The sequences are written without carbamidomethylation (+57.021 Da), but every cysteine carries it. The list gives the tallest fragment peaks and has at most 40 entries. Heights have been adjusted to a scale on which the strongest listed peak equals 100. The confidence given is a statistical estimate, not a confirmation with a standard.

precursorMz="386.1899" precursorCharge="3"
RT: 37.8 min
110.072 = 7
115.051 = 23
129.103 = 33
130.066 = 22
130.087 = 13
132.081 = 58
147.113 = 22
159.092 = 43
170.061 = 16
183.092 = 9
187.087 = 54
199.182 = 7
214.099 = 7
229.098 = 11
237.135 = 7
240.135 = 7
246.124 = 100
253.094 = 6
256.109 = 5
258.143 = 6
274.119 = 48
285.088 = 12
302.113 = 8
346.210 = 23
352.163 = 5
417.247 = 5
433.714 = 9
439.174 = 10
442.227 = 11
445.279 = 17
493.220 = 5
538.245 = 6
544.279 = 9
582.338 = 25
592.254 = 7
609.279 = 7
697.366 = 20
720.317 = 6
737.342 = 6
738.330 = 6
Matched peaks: {"147.113": "y(1) +K", "346.210": "y(3) +AQ", "445.279": "y(4) +V", "582.338": "y(5) +H", "697.366": "y(6) +N(+0.98)", "442.227": "y(7)^2 +W", "274.119": "b(2) +SW", "129.103": "y(1)-18", "130.087": "y(1)-17", "258.143": "y(2)-17", "433.714": "y(7)-17^2", "256.109": "b(2)-18", "246.124": "a(2)", "237.135": "int. HV", "253.094": "int. N(+0.98)H", "302.113": "int. WN(+0.98)", "352.163": "int. N(+0.98)HV", "439.174": "int. WN(+0.98)H", "538.245": "int. WN(+0.98)HV", "110.072": "imm. H", "159.092": "imm. W"}
Match: SWWN(+0.98)HVAQK (99%)
Modified residues: deamidation on N4
Formula: C54H73N15O14
Precursor error: +1.5 ppm
Backbone bonds with an ion: 6 of 8
Protein match: Fatty acid desaturase 3 (FADS3, Q9Y5Q0)
Residues: 193-201
Organism: Homo sapiens
Observed mass: 1155.548 Da
Residues the ladder does not order: S1-W2, A7-Q8

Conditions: The sample is from Homo sapiens. Protein digestion was performed with trypsin. Fragmentation method: HCD.